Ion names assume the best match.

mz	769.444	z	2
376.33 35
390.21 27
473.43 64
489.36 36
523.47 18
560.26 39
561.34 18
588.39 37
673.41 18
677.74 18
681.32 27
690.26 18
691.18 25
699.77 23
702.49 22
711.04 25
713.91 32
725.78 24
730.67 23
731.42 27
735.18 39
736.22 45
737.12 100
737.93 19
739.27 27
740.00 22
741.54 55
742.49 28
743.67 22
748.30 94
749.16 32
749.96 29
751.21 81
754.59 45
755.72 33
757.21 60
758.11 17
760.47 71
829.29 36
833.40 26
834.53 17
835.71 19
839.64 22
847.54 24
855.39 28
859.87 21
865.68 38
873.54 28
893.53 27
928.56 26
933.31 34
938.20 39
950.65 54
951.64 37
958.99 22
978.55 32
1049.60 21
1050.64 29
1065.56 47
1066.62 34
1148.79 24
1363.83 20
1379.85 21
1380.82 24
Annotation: parent-H2O 2+ 760.47 | y2 473.43 | y7 950.65 | b8 1065.56 | a3 or y3 560.26 | b3 588.39 | y7 isotope 951.64 | b2 489.36 | y1 376.33 | b8 isotope 1066.62 | b7 978.55 | b1 390.21 | y6 893.53 | b6-H2O 847.54 | y9 1148.79 | b5 702.49 | y8 1049.60 | y4 673.41
Ranked matches:
* (+229.16)-C(+57.02)VVGGYLSPK(+229.16): 99%
Chemical formula: C64[13C]8H118N14[15N]2O18S | Calculated monoisotopic mass: 1536.8740 Da | Protein match: Mitochondrial dynamics protein MIEF1 (MIEF1, Q9NQG6) | Residues: 251-260 | Protein's organism: Homo sapiens | Observed mass: 1536.873 Da | Order taken from the database: none

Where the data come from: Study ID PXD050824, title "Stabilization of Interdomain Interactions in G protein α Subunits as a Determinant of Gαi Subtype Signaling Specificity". The analysed material came from Homo sapiens. Proximity-labeling proteomics compared the interaction partners of the closely related G protein subunits Gαi1 and Gαi2 to explain why Gαi1 engages targets such as PDZ-RhoGEF more strongly. Labeled proteins were digested on bead, multiplexed with TMT 11-plex and fractionated, so each run mixes all conditions. Enzyme used for proteolysis: trypsin. The spectra come from Orbitrap Fusion, and fragmentation was by CID. MS2 resolution: low (0.5 m/z tolerance).